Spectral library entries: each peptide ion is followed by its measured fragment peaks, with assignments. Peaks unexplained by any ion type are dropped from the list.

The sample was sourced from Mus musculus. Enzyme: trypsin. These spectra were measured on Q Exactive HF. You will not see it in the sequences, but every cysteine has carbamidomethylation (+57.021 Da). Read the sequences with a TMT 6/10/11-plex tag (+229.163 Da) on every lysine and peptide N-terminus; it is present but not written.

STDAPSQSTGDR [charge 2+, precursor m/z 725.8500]
[101.072, 6%] immonium Q
[112.088, 12%] immonium R-17
[158.093, 13%] y1-17
[175.119, 71%] y1
[230.171, 52%] cleaved tag
[273.120, 6%] y2-17
[289.208, 10%] a1
[295.140, 7%] int(PSQ-18)
[313.150, 7%] int(PSQ)
[317.202, 14%] b1
[330.141, 8%] y3-17
[347.168, 5%] y3
[418.251, 8%] b2
[533.278, 100%] b3
[535.247, 5%] y5
[576.320, 5%] a4
[604.315, 48%] b4
[716.852, 8%] precursor-18^2
[750.341, 5%] y7
[788.404, 10%] b6
[847.391, 22%] y8
[900.419, 11%] y9-18
[901.407, 6%] y9-17
[916.459, 6%] b7
[918.429, 77%] y9
[1033.459, 6%] y10
[1134.511, 6%] y11
Confidence in the match: 90%

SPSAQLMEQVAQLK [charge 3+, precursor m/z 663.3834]
[101.072, 18%] immonium Q
[104.054, 17%] immonium M
[200.103, 7%] int(AQ)
[230.171, 65%] cleaved tag
[240.098, 11%] int(EQ-18)
[258.109, 6%] int(EQ)
[261.091, 12%] int(ME)
[317.203, 15%] b1
[376.277, 75%] y1
[483.279, 8%] b3-18
[489.361, 34%] y2
[501.288, 14%] b3
[544.331, 8%] a4
[572.326, 26%] b4
[600.393, 10%] y3-17
[617.421, 16%] y3
[672.389, 11%] a5
[688.457, 34%] y4
[700.385, 100%] b5
[785.477, 8%] a6
[787.526, 8%] y5
[813.469, 43%] b6
[944.509, 11%] b7
[1073.555, 8%] b8
Confidence in the match: 99%

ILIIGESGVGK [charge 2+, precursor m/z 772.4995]
[230.171, 100%] cleaved tag
[315.260, 23%] a1
[343.255, 41%] b1
[376.276, 29%] y1
[428.345, 5%] a2
[433.298, 18%] y2
[456.339, 47%] b2
[532.365, 4%] y3
[541.430, 5%] a3
[569.423, 25%] b3
[589.389, 6%] y4
[676.421, 11%] y5
[682.508, 8%] b4
[862.485, 18%] y7
[868.571, 4%] b6
[975.570, 11%] y8
[1088.658, 5%] y9
[1201.741, 4%] y10
Confidence in the match: 99%

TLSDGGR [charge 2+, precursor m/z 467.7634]
[112.088, 15%] immonium R-17
[158.093, 46%] y1-17
[175.119, 38%] y1
[215.114, 9%] y2-17
[230.171, 40%] cleaved tag
[272.136, 14%] y3-17
[289.162, 100%] y3
[303.223, 10%] a1
[331.218, 21%] b1
[387.163, 6%] y4-17
[416.308, 4%] a2
[444.303, 14%] b2
[491.221, 7%] y5
[513.324, 5%] b3-18
[531.335, 11%] b3
[604.306, 8%] y6
[646.362, 33%] b4
[703.385, 9%] b5
[760.403, 4%] b6
Confidence in the match: 99%

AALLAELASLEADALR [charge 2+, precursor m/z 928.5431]
[157.134, 8%] int(AL-28)
[158.093, 10%] y1-17
[175.119, 61%] y1
[185.129, 9%] int(AL)
[230.171, 88%] cleaved tag
[271.177, 7%] y2-17
[273.213, 31%] a1
[301.208, 63%] b1
[314.172, 10%] int(LAE)
[344.250, 24%] a2
[359.241, 97%] y3
[372.245, 100%] b2
[457.334, 21%] a3
[485.329, 87%] b3
[545.305, 27%] y5
[570.420, 7%] a4
[598.414, 52%] b4
[669.451, 35%] b5
[770.499, 8%] a6
[798.494, 64%] b6
[874.463, 10%] y8
[911.579, 19%] b7
[945.502, 16%] y9
[982.616, 12%] b8
[1051.638, 9%] b9-18
[1058.587, 20%] y10
[1187.628, 14%] y11
[1258.667, 29%] y12
[1371.750, 22%] y13
[1484.835, 11%] y14
[1555.871, 12%] y15
Confidence in the match: 99%